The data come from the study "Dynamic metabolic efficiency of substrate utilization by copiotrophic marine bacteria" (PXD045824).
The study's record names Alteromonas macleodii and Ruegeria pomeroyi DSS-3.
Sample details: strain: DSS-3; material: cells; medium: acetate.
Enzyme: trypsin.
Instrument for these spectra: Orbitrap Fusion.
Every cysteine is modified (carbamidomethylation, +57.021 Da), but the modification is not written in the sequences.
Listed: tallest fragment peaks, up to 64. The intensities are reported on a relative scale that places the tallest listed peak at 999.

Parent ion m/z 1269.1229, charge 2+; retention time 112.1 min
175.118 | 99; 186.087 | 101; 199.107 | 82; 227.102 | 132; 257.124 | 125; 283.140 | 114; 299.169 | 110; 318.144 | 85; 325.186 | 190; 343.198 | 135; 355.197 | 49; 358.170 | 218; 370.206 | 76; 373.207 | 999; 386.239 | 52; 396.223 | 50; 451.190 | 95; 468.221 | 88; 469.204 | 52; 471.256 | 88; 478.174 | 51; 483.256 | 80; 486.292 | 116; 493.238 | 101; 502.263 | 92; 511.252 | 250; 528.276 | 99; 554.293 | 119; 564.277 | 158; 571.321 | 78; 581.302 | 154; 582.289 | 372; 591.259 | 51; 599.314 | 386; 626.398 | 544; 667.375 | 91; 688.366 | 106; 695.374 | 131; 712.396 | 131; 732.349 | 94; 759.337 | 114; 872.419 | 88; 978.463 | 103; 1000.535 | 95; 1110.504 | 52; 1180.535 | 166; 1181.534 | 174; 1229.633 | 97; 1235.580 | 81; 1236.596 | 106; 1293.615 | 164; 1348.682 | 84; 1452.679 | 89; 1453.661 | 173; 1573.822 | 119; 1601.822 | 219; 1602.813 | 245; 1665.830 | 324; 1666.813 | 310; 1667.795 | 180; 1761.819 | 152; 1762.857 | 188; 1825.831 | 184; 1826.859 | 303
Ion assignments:
* 257.124 = int(ANA)
* 299.169 = int(NAI)
* 318.144 = int(PGY)
* 325.186 = b4-H2O
* 343.198 = b4
* 355.197 = y3-H2O
* 358.170 = int(TANA)
* 370.206 = int(ANAI)
* 373.207 = y3
* 396.223 = b5-H2O
* 478.174 = int(CPGY)
* 486.292 = y4
* 502.263 = int(PGYIA)
* 511.252 = b6-NH3
* 528.276 = b6
* 571.321 = a7
* 581.302 = b7-H2O
* 582.289 = b7-NH3
* 599.314 = b7
* 688.366 = y6
* 695.374 = b8-NH3
* 712.396 = b8
* 872.419 = b9
* 1235.580 = y11
* 1348.682 = y12
* 1601.822 = y15-CH4SO
* 1602.813 = y15-CH4SO isotope
* 1665.830 = y15
* 1825.831 = y16
Suggested sequence: AGITANAICPGYIATEM(ox)VMAIPEK 85%
Elemental formula: C110H181N27O35S3
Monoisotopic mass: 2536.2376 Da
Explained intensity: 53%
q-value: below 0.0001
Protein's organism: Ruegeria pomeroyi
Neutral mass: 2536.231 Da
Order not fixed by the main ion series: A1-T4, A5-N6, P10-Y12, A14-V18, M19-A20, P22-K24